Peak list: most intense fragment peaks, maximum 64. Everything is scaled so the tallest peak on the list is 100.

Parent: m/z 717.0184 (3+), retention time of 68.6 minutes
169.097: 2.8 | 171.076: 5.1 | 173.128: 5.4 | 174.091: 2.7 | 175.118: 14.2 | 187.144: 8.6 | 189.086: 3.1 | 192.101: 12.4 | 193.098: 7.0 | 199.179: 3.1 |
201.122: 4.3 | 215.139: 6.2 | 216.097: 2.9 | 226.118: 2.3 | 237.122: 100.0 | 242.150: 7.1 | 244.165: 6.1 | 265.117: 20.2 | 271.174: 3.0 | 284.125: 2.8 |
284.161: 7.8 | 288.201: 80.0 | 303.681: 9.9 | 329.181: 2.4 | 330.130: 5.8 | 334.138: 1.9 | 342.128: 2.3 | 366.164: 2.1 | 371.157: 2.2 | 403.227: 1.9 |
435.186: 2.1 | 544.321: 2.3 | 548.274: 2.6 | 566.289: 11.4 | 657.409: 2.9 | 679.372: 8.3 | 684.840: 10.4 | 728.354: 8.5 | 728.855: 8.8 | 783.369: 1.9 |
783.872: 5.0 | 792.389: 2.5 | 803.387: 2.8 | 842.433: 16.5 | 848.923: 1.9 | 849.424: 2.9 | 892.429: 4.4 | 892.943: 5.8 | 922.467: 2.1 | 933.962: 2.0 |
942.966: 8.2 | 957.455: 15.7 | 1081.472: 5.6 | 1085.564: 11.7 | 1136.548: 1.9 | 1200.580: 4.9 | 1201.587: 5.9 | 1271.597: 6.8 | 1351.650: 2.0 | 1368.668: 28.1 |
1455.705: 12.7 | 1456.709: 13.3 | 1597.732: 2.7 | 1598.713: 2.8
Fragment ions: y1 +R = 175.12; y2 +I = 288.20; y3 +D = 403.23; y5 +LY = 679.37; y6 +Y = 842.43; y7 +D = 957.46; y8 +K = 1085.56; y9 +D = 1200.58; y11 +PA = 1368.67; y11 2+ = 684.84; y12 +S = 1455.71; y12 2+ = 728.35; y14 2+ +LQ = 848.92; y16 2+ +TS = 942.97; b2 +TY = 265.12; b3 +T = 366.16; y2-NH3 = 271.17; y11-NH3 = 1351.65; y16-H2O 2+ = 933.96; b4-H2O = 435.19; b5-H2O = 548.27; b14-H2O 2+ = 783.37; b14-NH3 2+ = 783.87; a2 = 237.12; internal-PA = 169.10; internal-TS-H2O = 171.08; internal-SL-CO = 173.13; internal-TS = 189.09; internal-SL = 201.12; internal-QS = 216.10; internal-LQ = 242.15; internal-PAD = 284.13; internal-SLQ = 329.18; internal-SPAD = 371.16; y12 2+ iso1 = 728.86; y14 2+ iso1 = 849.42; y9 iso1 = 1201.59; y12 iso1 = 1456.71
Best match: TYTSLQSPADKDYLYDIR
Confidence in the match: 99%
Modifications: none; Molecular formula: C96H145N23O33; Calculated monoisotopic mass: 2148.0375 Da; Explained intensity: 77%; Bond coverage: 13 of 17; Precursor neutral mass: 2148.033 Da

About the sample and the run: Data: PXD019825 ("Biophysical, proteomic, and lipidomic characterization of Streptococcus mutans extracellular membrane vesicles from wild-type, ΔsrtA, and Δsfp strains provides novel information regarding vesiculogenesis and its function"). The sample is from Streptococcus mutans serotype C. Sample details: material: cytoplasmic membrane; medium: Terleckyj defined medium; genotype: wild type. Peptides were generated by digestion with trypsin. Spectra from Q Exactive HF.